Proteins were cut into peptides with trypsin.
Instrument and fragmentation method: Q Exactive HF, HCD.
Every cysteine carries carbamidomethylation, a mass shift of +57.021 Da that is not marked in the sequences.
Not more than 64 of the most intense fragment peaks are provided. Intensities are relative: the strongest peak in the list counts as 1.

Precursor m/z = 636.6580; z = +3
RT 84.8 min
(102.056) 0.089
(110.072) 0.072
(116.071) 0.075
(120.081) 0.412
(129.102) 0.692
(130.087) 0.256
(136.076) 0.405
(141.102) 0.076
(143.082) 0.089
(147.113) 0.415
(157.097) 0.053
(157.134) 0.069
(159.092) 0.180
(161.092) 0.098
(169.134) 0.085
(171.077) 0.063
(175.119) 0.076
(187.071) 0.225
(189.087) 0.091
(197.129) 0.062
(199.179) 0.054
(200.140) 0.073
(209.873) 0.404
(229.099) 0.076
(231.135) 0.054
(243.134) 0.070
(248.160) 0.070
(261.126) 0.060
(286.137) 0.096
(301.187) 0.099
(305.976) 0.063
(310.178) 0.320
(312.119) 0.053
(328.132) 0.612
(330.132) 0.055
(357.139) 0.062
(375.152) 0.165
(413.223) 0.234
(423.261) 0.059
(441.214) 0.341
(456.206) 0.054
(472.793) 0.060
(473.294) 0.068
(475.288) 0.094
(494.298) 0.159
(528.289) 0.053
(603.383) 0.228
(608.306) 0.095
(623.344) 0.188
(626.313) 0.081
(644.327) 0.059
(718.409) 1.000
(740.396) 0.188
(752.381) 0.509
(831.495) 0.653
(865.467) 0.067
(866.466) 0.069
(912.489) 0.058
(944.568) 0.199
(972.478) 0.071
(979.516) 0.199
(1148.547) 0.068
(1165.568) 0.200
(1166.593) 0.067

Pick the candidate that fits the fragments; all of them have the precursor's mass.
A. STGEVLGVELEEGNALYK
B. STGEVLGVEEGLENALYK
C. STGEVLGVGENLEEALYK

(C)
Matched b and y ion counts: 8 for A, 8 for B and 12 for C.

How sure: 99%
Peaks accounted for: 102.056 immonium E, 129.102 y(1)-H2O, 130.087 y(1)-NH3, 136.076 immonium Y, 147.113 y(1), 161.092 a(2), 171.077 b(2)-H2O, 189.087 b(2), 310.178 y(2), 312.119 EEA-H2O internal, 330.132 EEA internal, 357.139 b(4)-H2O, 375.152 b(4), 423.261 y(3), 456.206 b(5)-H2O, 494.298 y(4), 623.344 y(5), 626.313 b(7)-H2O, 644.327 b(7), 752.381 y(6), 865.467 y(7), 866.466 y(7) isotope, 979.516 y(8), 1148.547 y(10)-NH3, 1165.568 y(10)